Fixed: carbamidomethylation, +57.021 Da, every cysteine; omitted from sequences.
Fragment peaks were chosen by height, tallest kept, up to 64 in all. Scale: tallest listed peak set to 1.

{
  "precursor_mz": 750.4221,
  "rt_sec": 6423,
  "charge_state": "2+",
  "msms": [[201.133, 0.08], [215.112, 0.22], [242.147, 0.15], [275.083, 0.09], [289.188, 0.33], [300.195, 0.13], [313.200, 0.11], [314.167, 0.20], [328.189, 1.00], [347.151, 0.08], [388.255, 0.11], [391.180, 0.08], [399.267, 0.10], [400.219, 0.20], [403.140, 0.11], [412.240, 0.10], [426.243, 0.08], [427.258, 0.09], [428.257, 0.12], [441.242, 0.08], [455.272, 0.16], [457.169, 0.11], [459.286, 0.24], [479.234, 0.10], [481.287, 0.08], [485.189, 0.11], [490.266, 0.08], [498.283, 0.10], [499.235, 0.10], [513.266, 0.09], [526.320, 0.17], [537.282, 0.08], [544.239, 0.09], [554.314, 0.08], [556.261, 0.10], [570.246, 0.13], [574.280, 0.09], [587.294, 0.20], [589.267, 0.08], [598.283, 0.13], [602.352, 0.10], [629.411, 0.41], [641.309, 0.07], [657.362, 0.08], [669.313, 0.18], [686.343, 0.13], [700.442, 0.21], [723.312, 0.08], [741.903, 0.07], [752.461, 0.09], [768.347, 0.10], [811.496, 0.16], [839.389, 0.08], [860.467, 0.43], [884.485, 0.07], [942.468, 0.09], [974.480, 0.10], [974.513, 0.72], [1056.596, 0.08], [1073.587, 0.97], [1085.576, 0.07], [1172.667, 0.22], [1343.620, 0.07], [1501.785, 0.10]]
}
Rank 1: VDIVVNCAGIAVAAK
Probability correct: 99%
Lower-ranked matches: n/a
Chemical formula: C65H114N18O20S | Mass error: +7.9 ppm | Order not fixed by the main ion series: V1-I3, A8-I10, A13-K15
Peaks accounted for: 289.188 = y3; 388.255 = y4; 459.286 = y5; 700.442 = y8; 860.467 = y9; 974.513 = y10; 1073.587 = y11; 537.282 = y11(2+); 1172.667 = y12; 328.189 = b3; 427.258 = b4; 526.320 = b5; 300.195 = a3; 741.903 = precursor-17(2+); 275.083 = NC internal; 403.140 = NCAG internal

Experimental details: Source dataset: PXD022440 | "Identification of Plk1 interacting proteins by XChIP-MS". The biological source of the sample is Xenopus laevis. The study asks which chromatin-bound and nuclear proteins interact with Polo-like kinase 1 during unperturbed DNA replication in Xenopus egg extracts. Sperm nuclei replicated in extract for 15 or 60 minutes were cross-linked, their chromatin was sheared, and it was immunoprecipitated with anti-Plk1 or pre-immune control serum before shotgun proteomics. Recorded for this sample: material: chromatin immunoprecipitate from sperm nuclei replicated in egg extract; extract: formaldehyde cross-linked chromatin immunoprecipitation, in-gel tryptic digest. Digest: trypsin. The instrument used was TripleTOF 4600.